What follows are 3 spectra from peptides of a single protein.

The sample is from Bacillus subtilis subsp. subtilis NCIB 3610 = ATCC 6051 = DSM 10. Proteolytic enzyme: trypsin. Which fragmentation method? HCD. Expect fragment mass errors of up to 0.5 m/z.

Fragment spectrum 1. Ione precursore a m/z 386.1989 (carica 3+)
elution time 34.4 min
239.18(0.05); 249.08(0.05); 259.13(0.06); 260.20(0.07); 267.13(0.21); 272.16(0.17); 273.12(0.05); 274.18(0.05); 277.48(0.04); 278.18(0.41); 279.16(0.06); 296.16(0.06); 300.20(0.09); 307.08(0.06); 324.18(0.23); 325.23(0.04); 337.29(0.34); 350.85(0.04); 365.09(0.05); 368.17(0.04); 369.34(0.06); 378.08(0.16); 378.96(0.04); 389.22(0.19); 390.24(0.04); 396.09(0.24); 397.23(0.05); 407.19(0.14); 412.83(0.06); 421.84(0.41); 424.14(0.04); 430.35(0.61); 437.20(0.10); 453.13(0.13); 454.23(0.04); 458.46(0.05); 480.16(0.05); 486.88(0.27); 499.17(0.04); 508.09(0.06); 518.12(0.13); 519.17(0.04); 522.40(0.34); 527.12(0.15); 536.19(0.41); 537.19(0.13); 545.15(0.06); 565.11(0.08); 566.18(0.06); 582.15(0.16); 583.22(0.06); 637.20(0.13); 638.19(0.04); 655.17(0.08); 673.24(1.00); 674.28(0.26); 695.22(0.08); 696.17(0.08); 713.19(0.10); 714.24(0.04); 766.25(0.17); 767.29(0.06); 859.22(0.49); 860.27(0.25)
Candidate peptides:
  LALWHEEMK (very strong, 99%)
Peak assignments:
  278.18 y2
  407.19 y3
  536.19 y4
  673.24 y5
  337.29 y5^2
  859.22 y6
  430.35 y6^2
  486.88 y7^2
  522.40 y8^2
  389.22 y3-H2O
  390.24 y3-H2O M+1
  537.19 y4 M+1
  674.28 y5 M+1
  860.27 y6 M+1

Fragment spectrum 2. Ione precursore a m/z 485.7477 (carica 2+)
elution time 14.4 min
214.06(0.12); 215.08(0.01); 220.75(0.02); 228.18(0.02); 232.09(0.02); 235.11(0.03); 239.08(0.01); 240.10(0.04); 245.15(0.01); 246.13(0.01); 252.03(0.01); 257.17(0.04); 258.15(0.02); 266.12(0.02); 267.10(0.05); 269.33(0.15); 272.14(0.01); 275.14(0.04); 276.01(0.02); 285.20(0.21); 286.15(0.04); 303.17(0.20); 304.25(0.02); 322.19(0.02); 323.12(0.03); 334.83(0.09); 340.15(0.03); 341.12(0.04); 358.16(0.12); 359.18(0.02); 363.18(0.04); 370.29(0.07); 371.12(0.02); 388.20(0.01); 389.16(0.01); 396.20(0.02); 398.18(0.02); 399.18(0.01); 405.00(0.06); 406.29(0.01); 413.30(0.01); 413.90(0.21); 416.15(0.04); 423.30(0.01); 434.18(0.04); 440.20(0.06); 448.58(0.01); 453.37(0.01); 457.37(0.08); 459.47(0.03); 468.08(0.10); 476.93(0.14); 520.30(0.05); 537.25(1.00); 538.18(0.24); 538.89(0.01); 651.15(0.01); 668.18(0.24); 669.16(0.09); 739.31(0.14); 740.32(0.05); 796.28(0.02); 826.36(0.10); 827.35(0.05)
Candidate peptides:
  GSSAMPHKR (very strong, 99%)
Peak assignments:
  303.17 y2
  440.20 y3
  537.25 y4
  269.33 y4^2
  739.31 y6
  370.29 y6^2
  826.36 y7
  413.90 y7^2
  232.09 b3
  434.18 b5
  668.18 b7
  796.28 b8
  520.30 y4-NH3
  214.06 b3-H2O
  416.15 b5-H2O
  285.20 y2-H2O or b4-H2O
  334.83 y5^2 or b7^2
  476.93 precursor-H2O^2
  538.18 y4 M+1
  669.16 b7 M+1
  740.32 y6 M+1
  827.35 y7 M+1

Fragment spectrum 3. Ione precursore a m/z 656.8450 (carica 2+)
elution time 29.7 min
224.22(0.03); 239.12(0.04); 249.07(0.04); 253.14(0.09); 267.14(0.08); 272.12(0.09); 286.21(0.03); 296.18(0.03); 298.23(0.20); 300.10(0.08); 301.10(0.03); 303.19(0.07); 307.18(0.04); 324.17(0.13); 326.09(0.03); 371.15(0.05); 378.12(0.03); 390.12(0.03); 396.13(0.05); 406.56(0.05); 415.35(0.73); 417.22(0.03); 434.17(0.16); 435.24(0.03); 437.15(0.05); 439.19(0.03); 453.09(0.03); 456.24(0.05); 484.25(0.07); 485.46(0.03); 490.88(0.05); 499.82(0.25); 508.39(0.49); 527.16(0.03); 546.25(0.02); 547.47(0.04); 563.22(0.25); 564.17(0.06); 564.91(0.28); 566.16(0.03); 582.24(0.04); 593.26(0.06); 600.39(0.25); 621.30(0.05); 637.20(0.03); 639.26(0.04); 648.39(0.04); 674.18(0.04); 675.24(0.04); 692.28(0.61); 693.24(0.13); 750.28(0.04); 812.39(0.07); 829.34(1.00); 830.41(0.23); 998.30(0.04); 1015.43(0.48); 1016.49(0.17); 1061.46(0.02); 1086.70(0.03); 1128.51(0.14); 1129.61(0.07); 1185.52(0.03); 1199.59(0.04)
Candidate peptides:
  LALWHEEMKR (very strong, 99%)
Peak assignments:
  303.19 y2
  434.17 y3
  563.22 y4
  692.28 y5
  829.34 y6
  415.35 y6^2
  1015.43 y7
  508.39 y7^2
  1128.51 y8
  564.91 y8^2
  1199.59 y9
  600.39 y9^2
  298.23 b3
  484.25 b4
  621.30 b5
  750.28 b6
  286.21 y2-NH3
  417.22 y3-NH3
  546.25 y4-NH3
  812.39 y6-NH3
  456.24 a4
  593.26 a5
  435.24 y3 M+1
  564.17 y4 M+1
  693.24 y5 M+1
  830.41 y6 M+1
  1016.49 y7 M+1
  1129.61 y8 M+1

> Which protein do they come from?
Adenylosuccinate lyase (purB, P12047).

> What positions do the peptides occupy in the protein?
LALWHEEMK (154-162), LALWHEEMKR (154-163), GSSAMPHKR (261-269).

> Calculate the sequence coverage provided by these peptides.
4% of the sequence (19 out of 431 residues).